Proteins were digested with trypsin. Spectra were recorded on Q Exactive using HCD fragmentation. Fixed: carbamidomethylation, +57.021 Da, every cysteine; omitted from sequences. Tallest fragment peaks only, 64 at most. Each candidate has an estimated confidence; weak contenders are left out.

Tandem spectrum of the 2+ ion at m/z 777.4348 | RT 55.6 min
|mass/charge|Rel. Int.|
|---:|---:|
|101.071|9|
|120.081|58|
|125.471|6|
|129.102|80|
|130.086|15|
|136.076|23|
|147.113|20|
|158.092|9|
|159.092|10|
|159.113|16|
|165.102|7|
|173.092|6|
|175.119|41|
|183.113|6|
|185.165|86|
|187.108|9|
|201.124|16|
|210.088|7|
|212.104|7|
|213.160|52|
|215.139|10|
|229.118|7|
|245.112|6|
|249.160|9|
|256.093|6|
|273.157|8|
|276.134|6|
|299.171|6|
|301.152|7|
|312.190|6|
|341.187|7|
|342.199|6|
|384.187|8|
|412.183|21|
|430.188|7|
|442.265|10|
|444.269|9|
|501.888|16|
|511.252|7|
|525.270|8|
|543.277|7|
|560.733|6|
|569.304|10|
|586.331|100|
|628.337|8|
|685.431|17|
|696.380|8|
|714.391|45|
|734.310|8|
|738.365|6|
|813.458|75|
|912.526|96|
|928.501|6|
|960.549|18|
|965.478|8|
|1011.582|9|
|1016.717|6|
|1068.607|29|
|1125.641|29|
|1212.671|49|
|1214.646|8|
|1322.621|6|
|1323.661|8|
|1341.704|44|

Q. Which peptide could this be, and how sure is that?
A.
* LVESGGVVVQPGGSLR (99%)

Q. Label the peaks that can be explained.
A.
* 101.071 = immonium Q
* 158.092 = y1-NH3
* 175.119 = y1
* 183.113 = internal-SL-H2O
* 185.165 = a2
* 201.124 = internal-SL
* 212.104 = internal-PGG
* 213.160 = b2
* 229.118 = internal-VE
* 301.152 = internal-SGGV
* 342.199 = b3
* 525.270 = b6-H2O
* 543.277 = b6
* 569.304 = y6-NH3
* 586.331 = y6
* 696.380 = y7-H2O
* 714.391 = y7
* 813.458 = y8
* 912.526 = y9
* 1068.607 = y11
* 1125.641 = y12
* 1212.671 = y13
* 1341.704 = y14

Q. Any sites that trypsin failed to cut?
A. Missed sites: 0.

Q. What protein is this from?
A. Immunoglobulin heavy variable 3-43D (IGHV3-43D, P0DP04, Homo sapiens), residues 23 to 38; number of other genes with the same peptide: 1.

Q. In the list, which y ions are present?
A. y1, y6, y7, y8, y9, y11, y12, y13 and y14.